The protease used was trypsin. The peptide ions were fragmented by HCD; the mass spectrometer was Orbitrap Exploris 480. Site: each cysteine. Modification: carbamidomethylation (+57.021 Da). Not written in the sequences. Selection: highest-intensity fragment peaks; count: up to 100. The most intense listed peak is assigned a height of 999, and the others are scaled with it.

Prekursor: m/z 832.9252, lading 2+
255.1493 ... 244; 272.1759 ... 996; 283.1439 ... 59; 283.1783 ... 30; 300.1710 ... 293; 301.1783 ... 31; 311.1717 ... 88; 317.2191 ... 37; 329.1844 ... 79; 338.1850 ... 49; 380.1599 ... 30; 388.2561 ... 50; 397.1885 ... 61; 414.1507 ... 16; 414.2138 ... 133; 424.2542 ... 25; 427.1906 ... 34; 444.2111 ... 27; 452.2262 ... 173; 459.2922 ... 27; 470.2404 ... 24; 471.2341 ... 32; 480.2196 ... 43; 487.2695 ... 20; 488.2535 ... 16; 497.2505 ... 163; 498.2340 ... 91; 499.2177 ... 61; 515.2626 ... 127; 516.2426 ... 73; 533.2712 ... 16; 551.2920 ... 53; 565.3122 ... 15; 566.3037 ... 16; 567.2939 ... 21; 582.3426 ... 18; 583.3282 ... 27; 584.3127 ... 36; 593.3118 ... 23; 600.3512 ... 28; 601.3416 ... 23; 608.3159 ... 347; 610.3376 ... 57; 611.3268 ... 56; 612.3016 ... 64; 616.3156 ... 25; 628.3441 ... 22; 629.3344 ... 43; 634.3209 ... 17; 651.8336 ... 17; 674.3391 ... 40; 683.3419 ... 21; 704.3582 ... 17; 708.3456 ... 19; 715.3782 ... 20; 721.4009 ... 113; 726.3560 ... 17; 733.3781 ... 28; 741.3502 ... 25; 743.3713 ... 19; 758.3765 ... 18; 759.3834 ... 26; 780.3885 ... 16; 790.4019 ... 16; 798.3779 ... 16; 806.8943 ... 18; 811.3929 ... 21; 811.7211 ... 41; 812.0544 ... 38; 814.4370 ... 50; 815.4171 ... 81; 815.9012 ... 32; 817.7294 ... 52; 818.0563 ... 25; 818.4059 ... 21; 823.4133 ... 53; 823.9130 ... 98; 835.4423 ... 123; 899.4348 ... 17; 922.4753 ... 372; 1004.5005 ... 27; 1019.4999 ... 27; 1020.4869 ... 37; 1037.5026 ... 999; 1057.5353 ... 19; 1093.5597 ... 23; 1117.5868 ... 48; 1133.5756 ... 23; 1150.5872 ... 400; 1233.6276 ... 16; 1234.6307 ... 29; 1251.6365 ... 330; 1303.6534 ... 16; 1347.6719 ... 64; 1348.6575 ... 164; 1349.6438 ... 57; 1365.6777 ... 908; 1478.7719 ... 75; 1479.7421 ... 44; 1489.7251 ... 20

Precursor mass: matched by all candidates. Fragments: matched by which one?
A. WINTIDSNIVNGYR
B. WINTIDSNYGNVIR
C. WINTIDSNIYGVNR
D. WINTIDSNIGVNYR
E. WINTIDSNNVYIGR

(D)
Compare the matched b and y ions: 17 for A, 14 for B, 16 for C, 19 for D and 14 for E.

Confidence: very high, 99%
Fragment assignments:
272.1759  a2
300.1710  b2
311.1717  int INT-H2O
329.1844  int INT
338.1850  y2
397.1885  b3-NH3
414.2138  b3
444.2111  int NTID
452.2262  y3
487.2695  a4
497.2505  b4-H2O
498.2340  b4-NH3
515.2626  b4
551.2920  y4
600.3512  a5
608.3159  y5
610.3376  b5-H2O
628.3441  b5
674.3391  y12-H2O++
683.3419  y12++
715.3782  a6
721.4009  y6
743.3713  b6
823.9130  precursor-H2O++
835.4423  y7
922.4753  y8
1019.4999  y9-H2O
1037.5026  y9
1057.5353  b9
1150.5872  y10
1233.6276  y11-H2O
1251.6365  y11
1347.6719  y12-H2O
1348.6575  y12-NH3
1365.6777  y12
1478.7719  y13